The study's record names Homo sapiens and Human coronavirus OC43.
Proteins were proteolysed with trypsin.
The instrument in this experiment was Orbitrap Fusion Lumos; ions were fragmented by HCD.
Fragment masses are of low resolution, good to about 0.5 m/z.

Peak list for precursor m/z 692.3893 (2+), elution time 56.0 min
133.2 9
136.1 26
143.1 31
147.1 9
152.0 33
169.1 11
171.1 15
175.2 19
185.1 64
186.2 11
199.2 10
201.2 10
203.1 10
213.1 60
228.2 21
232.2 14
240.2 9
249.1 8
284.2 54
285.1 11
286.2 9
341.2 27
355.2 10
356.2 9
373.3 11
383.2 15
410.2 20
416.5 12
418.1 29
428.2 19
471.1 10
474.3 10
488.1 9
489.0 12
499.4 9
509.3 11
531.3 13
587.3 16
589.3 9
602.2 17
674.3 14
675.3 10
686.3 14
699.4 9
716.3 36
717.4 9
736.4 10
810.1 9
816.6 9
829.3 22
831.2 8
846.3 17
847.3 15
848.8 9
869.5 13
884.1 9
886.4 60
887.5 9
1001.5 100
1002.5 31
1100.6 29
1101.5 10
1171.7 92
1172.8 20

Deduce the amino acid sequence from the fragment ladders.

At charge 2+, a precursor m/z of 692.3893 gives a neutral mass of 1382.764 Da.

y ladder (C-terminus first), start = water + proton (19.018):
y1 175.2: +156.2 = R
y2 232.2: +57.0 = G
y3 418.1: +185.9 = W
y4 531.3: +113.2 = L/I
y5 602.2: +70.9 = A
y6 716.3: +114.1 = N
y7 829.3: +113.0 = L/I
y8 886.4: +57.1 = G
y9 1001.5: +115.1 = D
y10 1100.6: +99.1 = V
y11 1171.7: +71.1 = A
The gap from the last y ion to the whole peptide (MH+) is 212.1, which corresponds to possibly D + P, or L/I + V (order not shown)

With a proton (1.007) as the starting point, the b ladder from the N-terminus reads:
b2 213.1: +212.1 = possibly D + P, or L/I + V (order not shown)
b3 284.2: +71.1 = A
b4 383.2: +99.0 = V

These singly charged ions give only part of the sequence: [212.1]AVDGLNALWGR. Mass does not tell L from I, so L stands for either.

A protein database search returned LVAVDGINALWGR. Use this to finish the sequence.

LV weighs 212.152, for the gap of 212.1.
Whole peptide: calculated 1382.767 Da, measured 1382.764.

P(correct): 99%
Fragment ions: 175.2: y1+, 232.2: y2+, 418.1: y3+, 531.3: y4+, 602.2: y5+, 716.3: y6+, 829.3: y7+, 886.4: y8+, 1001.5: y9+, 1100.6: y10+, 1171.7: y11+, 213.1: b2+, 284.2: b3+, 383.2: b4+, 185.1: a2+, 355.2: a4+, 717.4: y6+ 13C, 887.5: y8+ 13C, 1002.5: y9+ 13C, 1101.5: y10+ 13C, 1172.8: y11+ 13C